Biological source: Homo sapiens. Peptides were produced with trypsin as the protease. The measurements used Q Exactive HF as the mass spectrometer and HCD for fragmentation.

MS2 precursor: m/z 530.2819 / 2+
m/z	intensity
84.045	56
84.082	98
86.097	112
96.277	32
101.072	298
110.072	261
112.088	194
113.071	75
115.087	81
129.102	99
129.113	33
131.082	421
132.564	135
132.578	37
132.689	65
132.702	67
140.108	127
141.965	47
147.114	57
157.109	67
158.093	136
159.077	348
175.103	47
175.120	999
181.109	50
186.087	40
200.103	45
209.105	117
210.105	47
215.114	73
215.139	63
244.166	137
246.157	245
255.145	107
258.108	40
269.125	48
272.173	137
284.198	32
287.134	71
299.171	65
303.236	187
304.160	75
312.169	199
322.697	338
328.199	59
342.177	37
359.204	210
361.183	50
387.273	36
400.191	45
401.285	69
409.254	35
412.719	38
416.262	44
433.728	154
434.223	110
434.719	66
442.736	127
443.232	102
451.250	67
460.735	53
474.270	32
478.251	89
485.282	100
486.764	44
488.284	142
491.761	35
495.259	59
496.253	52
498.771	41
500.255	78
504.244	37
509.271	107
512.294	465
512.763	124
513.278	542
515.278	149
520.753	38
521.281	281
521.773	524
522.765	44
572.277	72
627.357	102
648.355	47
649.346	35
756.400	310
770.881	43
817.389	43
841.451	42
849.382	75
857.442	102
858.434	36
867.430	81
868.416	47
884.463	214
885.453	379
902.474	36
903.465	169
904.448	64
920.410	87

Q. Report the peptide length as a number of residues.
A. 8 residues in total.

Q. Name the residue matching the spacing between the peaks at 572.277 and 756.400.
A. Gap: 184.123 | Match: lysine (K) with propionylation | Residue mass: 184.121

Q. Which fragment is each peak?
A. 175.120 y1+ +R, 304.160 y2+ +E, 488.284 y3+ +K(prop), 322.697 y4++ +R, 451.250 y6++ +QE, 486.764 y7++ +A, 159.077 b2+ +SA, 287.134 b3+ +Q, 572.277 b5+ +ER, 756.400 b6+ +K(prop), 885.453 b7+ +E, 443.232 b7++, 157.109 y1-H2O+, 158.093 y1-NH3+, 627.357 y4-NH3+, 884.463 y6-NH3+, 442.736 y6-NH3++, 478.251 y7-NH3++, 269.125 b3-H2O+, 867.430 b7-H2O+, 868.416 b7-NH3+, 434.223 b7-H2O++, 434.719 b7-NH3++, 131.082 a2+, 521.281 parent-H2O++, 521.773 parent-NH3++, 200.103 AQ internal, 258.108 QE internal, 84.045 Imm-E-H2O, 101.072 Imm-Q, 112.088 Imm-R-NH3, 129.113 Imm-R

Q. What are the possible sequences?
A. SAQERK(prop)ER
Est. probability: 0.85
Runners-up: something else - 0.15

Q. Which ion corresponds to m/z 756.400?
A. Peak at m/z 756.400, assigned b6+: the first 6 residues (SAQERK), charge 1+.

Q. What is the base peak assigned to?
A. The annotation at m/z 175.120 is y1+, which stands for the last residue (R), charge 1+.

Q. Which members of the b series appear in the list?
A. b2, b3, b5, b6 and b7.

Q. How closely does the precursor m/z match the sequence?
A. Theoretical m/z 530.2807; mass error +2.2 ppm.